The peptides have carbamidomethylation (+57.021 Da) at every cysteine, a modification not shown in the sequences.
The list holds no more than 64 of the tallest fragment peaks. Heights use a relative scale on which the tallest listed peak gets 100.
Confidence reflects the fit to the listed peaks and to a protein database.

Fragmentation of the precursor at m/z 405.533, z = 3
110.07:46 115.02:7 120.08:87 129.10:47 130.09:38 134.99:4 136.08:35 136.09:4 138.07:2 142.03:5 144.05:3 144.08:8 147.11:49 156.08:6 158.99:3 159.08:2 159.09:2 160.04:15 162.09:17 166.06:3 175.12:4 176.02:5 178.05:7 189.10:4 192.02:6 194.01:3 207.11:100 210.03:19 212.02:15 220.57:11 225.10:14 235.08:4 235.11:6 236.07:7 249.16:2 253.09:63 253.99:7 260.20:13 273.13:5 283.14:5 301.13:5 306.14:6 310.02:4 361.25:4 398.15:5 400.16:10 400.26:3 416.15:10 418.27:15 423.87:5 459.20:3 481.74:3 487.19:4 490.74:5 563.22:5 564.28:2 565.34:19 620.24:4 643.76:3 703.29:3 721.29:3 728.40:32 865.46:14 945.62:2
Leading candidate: SFDHYFGTLK, probability 99%
Modifications: none
Calculated mass: 1213.5768 Da
Bond coverage: 9 of 9
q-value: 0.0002
Neutral mass: 1213.577 Da
Fragment matches: {"110.07": "imm. H", "120.08": "imm. F", "129.10": "y(1)-H2O", "130.09": "y(1)-NH3", "136.08": "imm. Y", "147.11": "y(1)", "159.08": "internal GT", "207.11": "a(2)", "225.10": "internal DH-CO", "235.11": "b(2)", "253.09": "internal DH", "260.20": "y(2)", "273.13": "internal HY-CO", "301.13": "internal HY", "306.14": "internal FGT", "361.25": "y(3)", "400.16": "internal FDH", "400.26": "y(4)-H2O", "416.15": "internal DHY", "418.27": "y(4)", "459.20": "a(4)", "481.74": "y(8)-H2O(2+)", "487.19": "b(4)", "490.74": "y(8)(2+)", "563.22": "internal FDHY", "564.28": "y(9)(2+)", "565.34": "y(5)", "728.40": "y(6)", "865.46": "y(7)"}

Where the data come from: Protease: trypsin. Spectra from Orbitrap Fusion. Where isotope peaks gave a fragment's charge, it was converted to its singly charged m/z.